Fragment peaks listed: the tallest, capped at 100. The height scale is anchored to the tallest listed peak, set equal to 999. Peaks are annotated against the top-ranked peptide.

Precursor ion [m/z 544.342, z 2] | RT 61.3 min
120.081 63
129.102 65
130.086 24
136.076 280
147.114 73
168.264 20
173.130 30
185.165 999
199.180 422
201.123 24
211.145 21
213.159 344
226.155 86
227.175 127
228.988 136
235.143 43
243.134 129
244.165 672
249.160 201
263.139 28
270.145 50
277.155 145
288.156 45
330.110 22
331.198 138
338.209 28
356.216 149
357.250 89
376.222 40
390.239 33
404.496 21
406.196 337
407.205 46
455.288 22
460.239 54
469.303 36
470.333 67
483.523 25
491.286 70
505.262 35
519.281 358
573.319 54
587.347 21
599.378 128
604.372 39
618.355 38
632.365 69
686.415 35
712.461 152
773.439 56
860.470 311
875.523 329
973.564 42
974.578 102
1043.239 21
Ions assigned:
y1 +K	147.114
y2 +P	244.165
y3 +L	357.250
y4 +L	470.333
y5 +E	599.378
y6 +I	712.461
y7 +Y	875.523
b2 +IV	213.159
b3 +Y	376.222
b5 +IE	618.355
y1-H2O	129.102
y1-NH3	130.086
y2-H2O	226.155
a2	185.165
int. LL-CO	199.180
int. LP	211.145
int. LL	227.175
int. VY-CO	235.143
int. IE	243.134
int. YI-CO	249.160
int. VY	263.139
int. YI	277.155
int. IEL-H2O	338.209
int. IEL	356.216
int. YIE	406.196
int. IELL	469.303
int. VYIE	505.262
int. YIEL	519.281
imm. Y	136.076
Peptide: IVYIELLPK - 99%
Formula: C54H90N10O13
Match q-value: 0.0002
Precursor neutral mass: 1086.669 Da

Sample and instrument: Recorded for this sample: organism: Metallosphaera javensis; material: whole cells; treatment: none (host monoculture). Peptides were produced with trypsin as the protease. Which instrument and fragmentation? Orbitrap Exploris 480 and HCD.